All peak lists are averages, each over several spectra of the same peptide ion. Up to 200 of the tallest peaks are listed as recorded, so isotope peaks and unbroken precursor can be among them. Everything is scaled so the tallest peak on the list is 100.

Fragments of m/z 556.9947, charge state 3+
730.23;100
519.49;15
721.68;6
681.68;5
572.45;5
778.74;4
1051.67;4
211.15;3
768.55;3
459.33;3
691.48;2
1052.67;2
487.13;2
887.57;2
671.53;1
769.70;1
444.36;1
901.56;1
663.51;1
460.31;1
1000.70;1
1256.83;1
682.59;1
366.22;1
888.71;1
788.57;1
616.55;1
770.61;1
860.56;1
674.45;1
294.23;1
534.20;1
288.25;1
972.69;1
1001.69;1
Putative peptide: LPPGPRPWPVLGNLR
Probability: 99%
Other contenders: n/a
Modified residues: none
Elemental formula: C79H125N23O17
Peak assignments: b2 (211.15) | y4 (459.33) | y4 M+1 (460.31) | y14^3 (519.49) | y5 (572.45) | y12^2 (681.68) | y13-NH3^2 (721.68) | y13^2 (730.23) | y7 (768.55) | y7 M+1 (769.70) | y14^2 (778.74) | b8 (901.56) | y9 (1051.67) | y9 M+1 (1052.67)

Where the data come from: Species of origin: Zea mays. Fragmentation was done with HCD. Fragment masses are of low resolution, good to about 0.5 m/z.